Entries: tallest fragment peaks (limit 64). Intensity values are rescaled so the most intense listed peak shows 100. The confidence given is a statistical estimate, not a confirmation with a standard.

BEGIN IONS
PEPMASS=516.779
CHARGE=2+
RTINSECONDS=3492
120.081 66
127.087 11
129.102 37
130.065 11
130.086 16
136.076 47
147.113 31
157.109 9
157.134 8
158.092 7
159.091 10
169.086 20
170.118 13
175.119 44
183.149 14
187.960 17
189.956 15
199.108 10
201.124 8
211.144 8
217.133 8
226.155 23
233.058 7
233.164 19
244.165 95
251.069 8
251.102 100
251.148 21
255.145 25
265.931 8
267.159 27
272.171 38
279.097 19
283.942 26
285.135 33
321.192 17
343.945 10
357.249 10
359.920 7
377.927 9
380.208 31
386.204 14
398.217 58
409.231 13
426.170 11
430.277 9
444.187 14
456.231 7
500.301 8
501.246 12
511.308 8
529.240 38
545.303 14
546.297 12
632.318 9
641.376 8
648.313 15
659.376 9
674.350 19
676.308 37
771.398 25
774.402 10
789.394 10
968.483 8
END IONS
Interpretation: DYLHFIPK
Probability: 99%
Modified residues: none; Elemental formula: C51H73N11O12; Calculated monoisotopic mass: 1031.5440 Da; Intensity explained: 49%; Protein: Small ribosomal subunit protein uS17 (PTSG_11681, F2TY99); Species: Salpingoeca rosetta; Residues whose order the peaks leave open: D1-Y2
Annotation: {"y(1)+": 147.113, "y(2)+": 244.165, "y(3)+": 357.249, "y(5)+": 641.376, "y(5)++": 321.192, "b(2)+": 279.097, "b(4)+": 529.240, "b(5)+": 676.308, "b(6)+": 789.394, "y(1)-H2O+": 129.102, "y(1)-NH3+": 130.086, "y(2)-H2O+": 226.155, "a(2)+": 251.102, "a(4)+": 501.246, "a(5)+": 648.313, "internal LHF": 398.217, "Imm-F": 120.081, "Imm-Y": 136.076}

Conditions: Proteolysis was carried out with trypsin.